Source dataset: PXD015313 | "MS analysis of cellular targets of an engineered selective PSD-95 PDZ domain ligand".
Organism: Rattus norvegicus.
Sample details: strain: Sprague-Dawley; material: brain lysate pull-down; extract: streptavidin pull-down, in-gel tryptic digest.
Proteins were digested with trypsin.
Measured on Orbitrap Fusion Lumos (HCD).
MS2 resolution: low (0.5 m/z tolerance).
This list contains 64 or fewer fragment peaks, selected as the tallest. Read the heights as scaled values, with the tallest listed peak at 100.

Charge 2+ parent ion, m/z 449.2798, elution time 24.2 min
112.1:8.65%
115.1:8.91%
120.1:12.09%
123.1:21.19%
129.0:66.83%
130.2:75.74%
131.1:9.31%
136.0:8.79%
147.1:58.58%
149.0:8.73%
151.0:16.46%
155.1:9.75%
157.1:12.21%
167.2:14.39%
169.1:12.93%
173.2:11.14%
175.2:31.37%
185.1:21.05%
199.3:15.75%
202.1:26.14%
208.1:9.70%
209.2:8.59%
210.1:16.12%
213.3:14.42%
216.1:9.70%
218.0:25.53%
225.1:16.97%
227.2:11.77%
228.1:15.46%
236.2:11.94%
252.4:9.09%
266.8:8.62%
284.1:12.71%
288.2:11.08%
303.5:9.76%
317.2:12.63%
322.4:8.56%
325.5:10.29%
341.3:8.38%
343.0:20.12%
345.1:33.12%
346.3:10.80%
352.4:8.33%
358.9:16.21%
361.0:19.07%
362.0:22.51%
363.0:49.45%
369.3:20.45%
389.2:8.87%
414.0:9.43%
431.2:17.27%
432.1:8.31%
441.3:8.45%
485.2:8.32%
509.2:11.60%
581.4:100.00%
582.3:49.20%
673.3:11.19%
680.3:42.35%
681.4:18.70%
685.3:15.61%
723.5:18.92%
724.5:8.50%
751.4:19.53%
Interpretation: VIRPDVAK
Estimated probability: 0.99
Other possibilities: none found
Modifications: none
Molecular formula: C40H72N12O11
Precursor mass error: +0.8 ppm
Backbone bonds with an ion: 5 of 7
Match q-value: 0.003
Species: Rattus norvegicus
Observed mass: 896.545 Da
Order not fixed by the main ion series: V1-I2, P4-D5
Peaks accounted for: 147.1 = y1, 218.0 = y2, 317.2 = y3, 685.3 = y6, 213.3 = b2, 369.3 = b3, 581.4 = b5, 680.3 = b6, 751.4 = b7, 129.0 = y1-H2O, 185.1 = a2, 341.3 = a3, 582.3 = b5 13C, 681.4 = b6 13C